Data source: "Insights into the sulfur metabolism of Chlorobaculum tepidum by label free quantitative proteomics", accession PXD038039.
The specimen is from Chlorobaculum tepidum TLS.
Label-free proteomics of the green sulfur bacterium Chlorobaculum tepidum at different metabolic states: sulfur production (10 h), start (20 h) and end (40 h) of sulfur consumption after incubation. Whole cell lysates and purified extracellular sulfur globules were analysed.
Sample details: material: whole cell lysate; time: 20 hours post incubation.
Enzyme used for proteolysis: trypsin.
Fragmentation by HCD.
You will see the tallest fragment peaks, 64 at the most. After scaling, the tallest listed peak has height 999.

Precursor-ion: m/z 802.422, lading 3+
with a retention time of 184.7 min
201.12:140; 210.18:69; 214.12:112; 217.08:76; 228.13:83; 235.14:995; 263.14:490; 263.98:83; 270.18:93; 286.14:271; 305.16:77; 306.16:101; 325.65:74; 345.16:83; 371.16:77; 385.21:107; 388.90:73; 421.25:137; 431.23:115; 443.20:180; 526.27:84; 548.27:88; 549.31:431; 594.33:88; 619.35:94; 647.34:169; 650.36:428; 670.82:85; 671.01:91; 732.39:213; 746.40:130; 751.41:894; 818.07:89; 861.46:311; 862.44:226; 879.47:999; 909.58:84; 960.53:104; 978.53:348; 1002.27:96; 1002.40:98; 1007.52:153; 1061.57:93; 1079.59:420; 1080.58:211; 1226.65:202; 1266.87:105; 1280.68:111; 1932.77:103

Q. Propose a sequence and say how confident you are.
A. YVVDGLVNFTAFTVQTTGAVFR [0.99]

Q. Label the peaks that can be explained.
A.
  201.12 int TV
  214.12 int VN
  228.13 int VQ
  235.14 a2+
  263.14 b2+
  270.18 int GLV
  286.14 int DGL
  305.16 y2-NH3+
  385.21 int VDGL
  421.25 y3+
  431.23 y8-H2O++
  549.31 y5+
  619.35 a6+
  647.34 b6+
  650.36 y6+
  746.40 b7+
  751.41 y7+
  861.46 y8-H2O+
  862.44 y8-NH3+
  879.47 y8+
  960.53 y9-H2O+
  978.53 y9+
  1007.52 b9+
  1061.57 y10-H2O+
  1079.59 y10+
  1226.65 y11+

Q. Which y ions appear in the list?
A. y3, y5, y6, y7, y8, y9, y10 and y11.

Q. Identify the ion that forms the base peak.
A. That peak, m/z 879.47, is y8+: the last 8 residues (QTTGAVFR), charge 1+.

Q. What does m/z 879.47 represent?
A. For m/z 879.47, the assignment is y8+: the last 8 residues (QTTGAVFR), charge 1+.

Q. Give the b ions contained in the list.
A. b2, b6, b7 and b9.